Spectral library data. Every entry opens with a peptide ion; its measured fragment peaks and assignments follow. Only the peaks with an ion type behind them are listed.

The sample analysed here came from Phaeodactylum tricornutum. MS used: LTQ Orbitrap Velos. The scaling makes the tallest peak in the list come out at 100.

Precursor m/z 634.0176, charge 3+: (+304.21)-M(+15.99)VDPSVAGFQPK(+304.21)
[101.071, 5.5] = imm Q, [129.066, 1.3] = internal AG, [157.097, 3.7] = internal PS-CO, [167.082, 4.2] = internal PS-H2O, [177.102, 12.1] = internal GF-CO, [185.092, 2.7] = internal PS, [205.097, 5.2] = internal GF, [215.103, 2.4] = internal VD,
[228.134, 1.8] = internal VAG, [274.687, 18.4] = y2^2, [276.134, 12.1] = internal FQ, [305.215, 2.5] = cleaved tag, [333.155, 2.3] = internal GFQ, [355.197, 1.9] = internal PSVA, [404.192, 2.1] = internal AGFQ, [451.314, 19.7] = y1,
[452.245, 11.2] = b1, [530.360, 1.5] = y2-H2O, [548.367, 100.0] = y2, [551.312, 6.8] = b2, [602.342, 12.2] = b3-CH4SO, [658.415, 3.5] = y3-H2O, [659.398, 10.6] = y3-NH3, [666.340, 43.5] = b3,
[676.426, 1.9] = y3, [763.390, 1.3] = b4, [786.427, 1.8] = b5-CH4SO, [822.421, 1.3] = a5, [823.494, 2.0] = y4, [832.415, 28.7] = b5-H2O, [850.425, 24.1] = b5, [863.482, 1.5] = y5-NH3,
[880.519, 6.0] = y5, [885.493, 3.9] = b6-CH4SO, [921.500, 3.6] = a6, [931.485, 2.9] = b6-H2O, [949.494, 16.2] = b6, [951.554, 5.2] = y6, [956.533, 3.4] = b7-CH4SO, [1013.554, 4.8] = b8-CH4SO,
[1020.529, 9.4] = b7, [1077.552, 27.6] = b8, [1196.621, 1.7] = a9, [1224.620, 4.7] = b9
Estimated confidence: 0.99

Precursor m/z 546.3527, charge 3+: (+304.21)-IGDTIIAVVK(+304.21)
[143.118, 7.7] = internal AV-CO, [157.134, 4.2] = internal IA-CO, [171.113, 3.1] = internal AV, [171.149, 6.4] = internal VV-CO, [185.128, 5.3] = internal IA, [199.144, 1.7] = internal VV, [227.173, 1.7] = internal II, [270.178, 1.5] = internal AVV,
[274.103, 1.7] = internal GDT, [275.696, 3.2] = y2^2, [284.197, 3.6] = internal IAV, [305.216, 3.4] = cleaved tag, [418.293, 10.8] = b1, [419.303, 1.7] = b1 isotope, [451.316, 64.9] = y1, [475.314, 2.8] = b2,
[550.384, 65.0] = y2, [590.343, 15.9] = b3, [649.453, 29.7] = y3, [663.396, 4.0] = a4, [673.380, 20.9] = b4-H2O, [691.391, 70.1] = b4, [720.490, 28.8] = y4, [776.481, 8.9] = a5,
[786.465, 9.4] = b5-H2O, [787.458, 2.3] = b5-H2O isotope, [804.475, 100.0] = b5, [833.574, 11.3] = y5, [917.559, 19.9] = b6, [988.596, 38.1] = b7, [1087.663, 4.4] = b8
Estimated confidence: 0.99

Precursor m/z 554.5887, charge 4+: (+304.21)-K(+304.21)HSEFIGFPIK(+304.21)
[110.071, 2.1] = imm H, [183.149, 28.5] = internal PI-CO, [211.144, 5.0] = internal PI, [292.195, 1.9] = b2^3, [321.206, 6.1] = b3^3, [331.230, 52.7] = y3^2, [358.215, 5.6] = internal FPI, [364.219, 30.7] = b4^3,
[369.259, 3.8] = b1^2, [413.242, 23.1] = b5^3, [437.789, 13.0] = b2^2, [450.937, 2.6] = b6^3, [451.269, 3.2] = b6^3 isotope, [451.316, 79.2] = y1, [469.944, 16.6] = b7^3, [472.297, 3.0] = b3-H2O^2,
[481.304, 5.2] = b3^2, [537.315, 2.0] = b4-NH3^2, [545.824, 40.3] = b4^2, [564.400, 36.0] = y2, [619.358, 49.9] = b5^2, [661.453, 51.1] = y3, [666.900, 3.1] = b6-H2O^2, [675.901, 20.8] = b6^2,
[695.409, 3.3] = b7-H2O^2, [704.411, 100.0] = b7^2, [737.507, 4.2] = b1, [777.946, 21.8] = b8^2, [865.546, 3.6] = y5
Estimated confidence: 0.99

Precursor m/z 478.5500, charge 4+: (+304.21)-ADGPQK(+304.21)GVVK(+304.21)
[275.695, 9.6] = y2^2, [305.215, 10.5] = cleaved tag, [376.244, 18.0] = b1, [451.313, 68.7] = y1, [491.272, 34.0] = b2, [548.293, 72.1] = b3, [550.382, 100.0] = y2, [569.887, 31.7] = y5^2,
[603.355, 17.8] = b6^2, [622.853, 8.1] = b7-H2O^2, [631.864, 64.1] = b7^2, [681.395, 11.8] = b8^2, [706.472, 39.6] = y4, [755.397, 10.7] = b5-H2O, [773.407, 11.7] = b5
Estimated confidence: 0.99

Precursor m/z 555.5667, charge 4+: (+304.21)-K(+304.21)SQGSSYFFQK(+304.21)
[101.071, 7.1] = imm Q, [136.076, 36.8] = imm Y, [267.149, 6.2] = internal FF-CO, [276.134, 7.8] = internal FQ, [281.676, 2.2] = y2-NH3^2, [290.191, 4.6] = y2^2, [295.143, 1.8] = internal FF, [305.216, 2.6] = cleaved tag,
[355.212, 3.2] = y3-NH3^2, [363.724, 3.9] = y3^2, [369.255, 5.2] = b1^2, [412.772, 3.2] = b2^2, [451.315, 61.5] = y1, [476.801, 8.0] = b3^2, [505.312, 5.6] = b4^2, [539.823, 6.0] = b5-H2O^2,
[548.828, 14.5] = b5^2, [561.365, 8.6] = y2-H2O, [562.346, 36.1] = y2-NH3, [579.375, 29.8] = y2, [583.340, 50.2] = b6-H2O^2, [592.346, 67.2] = b6^2, [664.872, 43.3] = b7-H2O^2, [673.877, 100.0] = b7^2,
[726.442, 22.1] = y3, [737.513, 2.8] = b1, [738.409, 2.0] = b8-H2O^2, [738.902, 2.8] = b8-NH3^2, [747.411, 57.5] = b8^2, [820.946, 6.7] = b9^2, [873.511, 3.0] = y4, [1346.730, 2.2] = b7
Estimated confidence: 0.99